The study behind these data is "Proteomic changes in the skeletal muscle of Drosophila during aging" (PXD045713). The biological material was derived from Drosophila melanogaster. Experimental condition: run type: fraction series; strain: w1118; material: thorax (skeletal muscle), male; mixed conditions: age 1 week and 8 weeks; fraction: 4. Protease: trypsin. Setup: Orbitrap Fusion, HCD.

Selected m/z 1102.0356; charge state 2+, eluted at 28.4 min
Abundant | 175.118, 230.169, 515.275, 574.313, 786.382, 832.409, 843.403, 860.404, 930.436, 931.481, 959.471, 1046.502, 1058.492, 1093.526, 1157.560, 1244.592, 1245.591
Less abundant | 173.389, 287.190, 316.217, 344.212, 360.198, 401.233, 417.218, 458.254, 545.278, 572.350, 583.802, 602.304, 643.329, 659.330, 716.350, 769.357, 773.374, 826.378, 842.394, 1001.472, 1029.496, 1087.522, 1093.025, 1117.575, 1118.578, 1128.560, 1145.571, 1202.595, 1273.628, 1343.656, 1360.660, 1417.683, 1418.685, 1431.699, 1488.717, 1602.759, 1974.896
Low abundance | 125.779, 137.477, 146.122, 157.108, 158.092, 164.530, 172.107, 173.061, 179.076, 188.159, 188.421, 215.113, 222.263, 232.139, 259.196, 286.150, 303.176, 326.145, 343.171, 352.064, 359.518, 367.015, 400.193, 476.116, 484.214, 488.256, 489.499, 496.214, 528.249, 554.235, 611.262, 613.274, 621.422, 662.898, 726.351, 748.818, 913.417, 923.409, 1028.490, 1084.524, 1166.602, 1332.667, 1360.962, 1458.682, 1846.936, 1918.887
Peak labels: y1 at 175.118; y2 at 232.139; y3 at 303.176; y4 at 360.198; y5 at 417.218; y6 at 488.256; y7 at 545.278; y10 at 786.382; y11 at 843.403; y12 at 930.436; y13 at 1001.472; y14 at 1058.492; y15 at 1157.560; y16 at 1244.592; y17 at 1343.656; b1 at 287.190; b2 at 344.212; b3 at 401.233; b4 at 458.254; b5 at 515.275; b6 at 602.304; b7 at 659.330; b8 at 716.350; b9 at 773.374; b10 at 860.404; b11 at 959.471; b12 at 1046.502; b13 at 1145.571; b14 at 1202.595; b15 at 1273.628; b16 at 1360.660; b17 at 1417.683; y1-H2O at 157.108; y1-NH3 at 158.092; y2-NH3 at 215.113; y3-NH3 at 286.150; y4-NH3 at 343.171; y5-NH3 at 400.193; y7-NH3 at 528.249; y10-NH3 at 769.357; y11-NH3 at 826.378; y12-NH3 at 913.417; b10-H2O at 842.394; b12-H2O at 1028.490; a1 at 259.196; a2 at 316.217; a6 at 574.313; a10 at 832.409; a11 at 931.481; a13 at 1117.575; a16 at 1332.667; precursor-H2O²⁺ at 1093.025; precursor-NH3²⁺ at 1093.526; intact tag at 230.169; a13+i at 1118.578; y16+i at 1245.591
Suggested sequence: (tmt)-GGGGGSGGGSVSVGASGPSGGAGGAGR (99%)
Modified residues: a TMT 6/10/11-plex tag on the N-terminus
Matched intensity: 78%
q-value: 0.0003
Measured neutral mass: 2202.057 Da
Residues whose order the peaks leave open: P18-G20